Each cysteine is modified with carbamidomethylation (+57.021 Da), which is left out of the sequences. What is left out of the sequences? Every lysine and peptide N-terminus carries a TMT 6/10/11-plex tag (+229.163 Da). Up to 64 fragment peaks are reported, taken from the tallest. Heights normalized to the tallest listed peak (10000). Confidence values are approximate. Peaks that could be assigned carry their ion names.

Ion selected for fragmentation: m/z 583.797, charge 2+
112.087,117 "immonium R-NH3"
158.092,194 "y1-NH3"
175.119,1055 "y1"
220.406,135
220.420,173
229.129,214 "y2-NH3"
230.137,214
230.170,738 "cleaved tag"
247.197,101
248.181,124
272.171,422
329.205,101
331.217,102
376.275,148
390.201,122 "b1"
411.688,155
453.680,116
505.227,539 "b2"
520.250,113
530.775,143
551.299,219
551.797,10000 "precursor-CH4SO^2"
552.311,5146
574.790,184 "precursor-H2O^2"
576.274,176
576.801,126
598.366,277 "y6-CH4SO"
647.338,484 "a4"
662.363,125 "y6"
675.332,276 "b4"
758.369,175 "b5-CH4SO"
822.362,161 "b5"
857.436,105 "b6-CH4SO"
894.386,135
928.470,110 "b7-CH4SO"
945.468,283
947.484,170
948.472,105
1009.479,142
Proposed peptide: CDAVM[+15.9949]VAR, probability 90%
Elemental formula: C44[13C]4H84N13[15N]O15S2
Calculated mass: 1165.5787 Da
Explained intensity: 64%
Bonds covered: 5 of 7
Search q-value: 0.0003
Organism: Oceanidesulfovibrio marinus
Measured neutral mass: 1165.579 Da

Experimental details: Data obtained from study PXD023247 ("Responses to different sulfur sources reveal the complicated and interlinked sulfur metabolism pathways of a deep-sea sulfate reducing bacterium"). Sample from Oceanidesulfovibrio marinus. Recorded for this sample: run type: fraction series; strain: CS1; material: cells. Proteins were digested with trypsin. Spectra were acquired by HCD fragmentation; the instrument was Q Exactive Plus.